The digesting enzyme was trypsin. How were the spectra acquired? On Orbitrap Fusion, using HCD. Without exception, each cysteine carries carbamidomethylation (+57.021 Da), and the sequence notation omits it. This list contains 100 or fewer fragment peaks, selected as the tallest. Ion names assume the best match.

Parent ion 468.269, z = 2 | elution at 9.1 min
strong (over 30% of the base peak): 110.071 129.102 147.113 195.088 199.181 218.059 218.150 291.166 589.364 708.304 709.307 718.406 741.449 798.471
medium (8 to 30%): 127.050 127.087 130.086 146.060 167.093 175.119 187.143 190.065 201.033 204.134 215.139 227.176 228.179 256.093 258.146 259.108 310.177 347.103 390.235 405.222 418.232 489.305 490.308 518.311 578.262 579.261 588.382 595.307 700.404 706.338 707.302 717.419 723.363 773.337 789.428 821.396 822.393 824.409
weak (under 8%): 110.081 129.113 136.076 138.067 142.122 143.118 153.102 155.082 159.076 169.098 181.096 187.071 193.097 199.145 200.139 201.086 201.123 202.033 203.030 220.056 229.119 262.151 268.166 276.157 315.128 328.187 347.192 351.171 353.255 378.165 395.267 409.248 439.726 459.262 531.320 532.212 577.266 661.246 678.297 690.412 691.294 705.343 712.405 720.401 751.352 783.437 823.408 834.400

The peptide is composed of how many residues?
It has 9 residues.

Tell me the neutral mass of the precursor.
934.523 Da, where the mass equals 2 times (m/z − 1.00728).

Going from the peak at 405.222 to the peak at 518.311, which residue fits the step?
The gap comes to 113.089. The residue that fits is leucine or isoleucine (L/I), residue mass 113.084.

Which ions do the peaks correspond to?
147.113 is y1, 218.150 is y2, 347.192 is y3, 418.232 is y4, 531.320 is y5, 741.449 is y7, 798.471 is y8, 195.088 is b2, 405.222 is b4, 518.311 is b5, 789.428 is b8, 129.102 is y1-H2O, 130.086 is y1-NH3, 200.139 is y2-H2O, 201.123 is y2-NH3, 167.093 is a2, 459.262 is parent-H2O²⁺, 268.166 is int(GPL), 395.267 is int(PLIA), 110.071 is Imm-H

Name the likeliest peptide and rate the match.
HGPLIAEAK, 0.99